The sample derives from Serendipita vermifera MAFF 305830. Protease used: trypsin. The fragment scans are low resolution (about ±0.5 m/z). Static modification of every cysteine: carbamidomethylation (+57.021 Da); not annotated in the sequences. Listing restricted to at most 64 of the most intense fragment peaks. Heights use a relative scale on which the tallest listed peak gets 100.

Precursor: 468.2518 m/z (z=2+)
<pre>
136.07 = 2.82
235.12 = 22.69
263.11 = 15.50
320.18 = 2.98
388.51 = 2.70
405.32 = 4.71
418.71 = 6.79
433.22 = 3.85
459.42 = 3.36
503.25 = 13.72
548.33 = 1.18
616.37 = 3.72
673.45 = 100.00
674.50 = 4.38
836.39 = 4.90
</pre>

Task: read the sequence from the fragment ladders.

The precursor at m/z 468.2518 with charge 2+ has a neutral mass of 934.489 Da.

y ladder from the C-terminus, baseline water + proton = 19.018:
y ion 503.25: +484.23 = a gap, not read here
y ion 616.37: +113.12 = L/I
y ion 673.45: +57.08 = G
y ion 836.39: +162.94 = Y
From: last y ion; to: whole peptide (MH+); difference: 99.11 = V

b series from the N-terminal end, starting value H+ (1.007):
b2 263.11: +262.10 = a gap consistent with D + F, or D + M(+15.99), or M + M, or V + Y
b3 320.18: +57.07 = G
b4 433.22: +113.04 = L/I
b5 548.33: +115.11 = D
Step from the last b ion to MH+ less water: 369.16 = a gap, not read here

Reading, N- to C-terminus: VYGLD[gap 369.16] (unresolved stretches are given as masses). L is written for L/I.

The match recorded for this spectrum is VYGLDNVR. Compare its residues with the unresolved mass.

369.16 Da is NVR, whose residues add up to 369.212.
Whole peptide: calculated 934.487 Da, measured 934.489.

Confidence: firm, 99%
What each peak is: 136.07 [Y immonium]; 235.12 [a2]; 263.11 [b2]; 320.18 [b3]; 405.32 [a4]; 418.71 [y7²⁺]; 433.22 [b4]; 459.42 [precursor-H2O²⁺]; 503.25 [y4]; 548.33 [b5]; 616.37 [y5]; 673.45 [y6]; 674.50 [y6 isotope]; 836.39 [y7]